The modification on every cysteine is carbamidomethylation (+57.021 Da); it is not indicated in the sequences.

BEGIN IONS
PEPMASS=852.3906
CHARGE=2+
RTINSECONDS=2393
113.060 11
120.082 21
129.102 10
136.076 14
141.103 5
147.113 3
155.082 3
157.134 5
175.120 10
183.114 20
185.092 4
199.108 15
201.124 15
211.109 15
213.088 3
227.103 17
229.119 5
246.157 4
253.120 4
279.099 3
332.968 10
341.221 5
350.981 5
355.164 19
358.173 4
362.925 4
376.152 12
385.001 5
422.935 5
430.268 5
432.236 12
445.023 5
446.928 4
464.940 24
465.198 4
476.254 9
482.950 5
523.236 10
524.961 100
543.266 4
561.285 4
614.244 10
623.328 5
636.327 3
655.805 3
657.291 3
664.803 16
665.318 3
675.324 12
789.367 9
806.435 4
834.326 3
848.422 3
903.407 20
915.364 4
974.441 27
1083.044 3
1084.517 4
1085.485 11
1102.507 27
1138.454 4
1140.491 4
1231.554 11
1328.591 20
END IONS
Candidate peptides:
#1 [Acetyl]-SVFPEQANNNEWAR (99%)
Mods: acetylation on the N-terminus; Share of listed intensity explained: 41%; Cleavages seen: 12 of 13; Protein: 26S proteasome non-ATPase regulatory subunit 3 (PSMD3, O43242); Residues: 274-287
Fragment annotation: 974.441 = y8, 1102.507 = y9, 120.082 = imm. F, 1328.591 = y11, 903.407 = y7, 355.164 = internal-PEQ, 664.803 = y11 2+, 211.109 = b2-H2O, 201.124 = a2, 675.324 = y5, 432.236 = y3, 1085.485 = y9-NH3, 1231.554 = y10, 175.120 = y1, 789.367 = y6, 229.119 = b2, 561.285 = y4, 358.173 = b3-H2O, 246.157 = y2, 543.266 = y4-H2O, 655.805 = y11-H2O 2+

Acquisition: Origin (species): Homo sapiens. Proteins were proteolysed with trypsin. These are HCD spectra.